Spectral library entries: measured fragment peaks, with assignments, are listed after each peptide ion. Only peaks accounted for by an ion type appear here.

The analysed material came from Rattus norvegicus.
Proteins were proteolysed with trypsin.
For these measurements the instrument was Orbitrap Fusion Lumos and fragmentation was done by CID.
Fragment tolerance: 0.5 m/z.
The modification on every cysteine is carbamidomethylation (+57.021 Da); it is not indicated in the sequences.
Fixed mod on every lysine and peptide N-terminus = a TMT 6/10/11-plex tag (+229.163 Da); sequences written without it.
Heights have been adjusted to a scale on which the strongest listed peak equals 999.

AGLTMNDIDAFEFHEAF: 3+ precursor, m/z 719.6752
523.4	134	b8(2+)
580.9	92	b9(2+)
616.4	242	b10(2+)
650.3	98	y5
690.0	282	b11(2+)
754.4	73	b12(2+)
779.3	103	y6
896.6	153	b14(2+)
926.3	89	y7
932.5	95	b7
960.9	143	b15(2+)
996.4	999	b16(2+)
Est. probability: 0.99

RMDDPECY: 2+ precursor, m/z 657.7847
324.1	35	y2-18
342.1	134	y2
374.2	130	b4(2+)
487.2	62	b6(2+)
550.2	49	y4-18
567.3	88	b7(2+)
568.2	600	y4
615.3	21	b3-17
632.3	213	b3
633.2	11	b3 isotope
648.8	63	prec-18(2+)
649.5	87	prec-17(2+)
683.2	87	y5
729.3	37	b4-18
730.3	43	b4-17
747.3	999	b4
748.4	27	b4 isotope
956.5	22	b6-17
973.4	28	b6
Est. probability: 0.98

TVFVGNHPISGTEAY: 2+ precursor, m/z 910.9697
430.2	36	b2
492.8	110	b7(2+)
577.3	120	b3
597.9	181	b9(2+)
627.2	67	y6
641.4	132	b10(2+)
676.4	128	b4
720.4	113	b12(2+)
733.5	45	b5
784.9	570	b13(2+)
820.5	999	b14(2+)
829.5	66	b6-18
837.4	479	y8
838.5	31	y8 isotope
847.4	217	b6
901.9	167	prec-18(2+)
956.6	124	a7
966.5	56	b7-18
974.4	60	y9
984.5	790	b7
985.5	58	b7 isotope
1145.5	126	y11
1166.7	39	a9
1177.6	38	b9-17
1194.7	250	b9
1244.6	67	y12
1391.7	42	y13
Est. probability: 0.99